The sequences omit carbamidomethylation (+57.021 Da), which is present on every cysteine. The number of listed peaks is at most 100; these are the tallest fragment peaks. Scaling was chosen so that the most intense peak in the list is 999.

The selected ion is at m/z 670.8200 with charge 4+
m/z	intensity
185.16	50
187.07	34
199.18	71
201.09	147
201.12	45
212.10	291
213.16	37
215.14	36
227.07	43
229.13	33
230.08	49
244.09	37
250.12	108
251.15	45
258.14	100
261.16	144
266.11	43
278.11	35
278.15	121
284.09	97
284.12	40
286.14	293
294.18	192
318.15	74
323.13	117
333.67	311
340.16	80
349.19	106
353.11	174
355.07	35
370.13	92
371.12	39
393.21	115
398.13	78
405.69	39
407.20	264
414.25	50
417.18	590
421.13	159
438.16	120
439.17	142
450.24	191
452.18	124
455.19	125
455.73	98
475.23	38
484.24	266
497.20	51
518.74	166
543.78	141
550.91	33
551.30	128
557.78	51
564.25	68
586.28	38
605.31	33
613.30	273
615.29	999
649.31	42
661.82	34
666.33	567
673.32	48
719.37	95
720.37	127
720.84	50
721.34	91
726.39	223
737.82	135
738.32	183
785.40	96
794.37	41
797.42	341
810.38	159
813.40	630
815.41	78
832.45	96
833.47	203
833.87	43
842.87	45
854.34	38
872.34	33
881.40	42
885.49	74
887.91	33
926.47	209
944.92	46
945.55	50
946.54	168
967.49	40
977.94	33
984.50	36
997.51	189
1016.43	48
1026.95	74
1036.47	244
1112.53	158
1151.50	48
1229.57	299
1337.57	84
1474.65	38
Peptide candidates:
1. RGSIHDFPGFDPNQDAEALYTAMK [secure, 99%]
PTMs: none | Chemical formula: C118H174N32O38S | Explained intensity: 56% | Backbone bonds with an ion: 18 of 23 | Organism: Homo sapiens | Measured neutral mass: 2679.251 Da | Residues whose order the peaks leave open: R1-I4, P12-N13, M23-K24
Identified fragments: 278.15 = y2; 349.19 = y3; 450.24 = y4; 613.30 = y5; 726.39 = y6; 797.42 = y7; 926.47 = y8; 997.51 = y9; 1112.53 = y10; 414.25 = b4; 551.30 = b5; 666.33 = b6; 333.67 = b6++; 813.40 = b7; 407.20 = b7++; 455.73 = b8++; 484.24 = b9++; 557.78 = b10++; 1229.57 = b11; 615.29 = b11++; 720.84 = b13++; 977.94 = b18++; 649.31 = b6-NH3; 475.23 = b9-H2O++; 833.87 = b15-NH3++; 187.07 = internal DA; 201.09 = internal AE; 201.12 = internal SI; 212.10 = internal PN; 244.09 = internal QD; 251.15 = internal IH; 258.14 = internal GSI; 340.16 = internal PNQ; 417.18 = internal DFPG; 455.19 = internal DPNQ

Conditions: organism=Homo sapiens. Extracellular matrix remodelling in varicose saphenous veins was compared with normal saphenous veins using proteomics. ECM proteins were sequentially extracted with NaCl and guanidine hydrochloride from tissue of six patients per group. Recorded for this sample: material: saphenous vein tissue; clinical group: varicose vein; extract: 0.5 M NaCl extract. Dissociation method: HCD.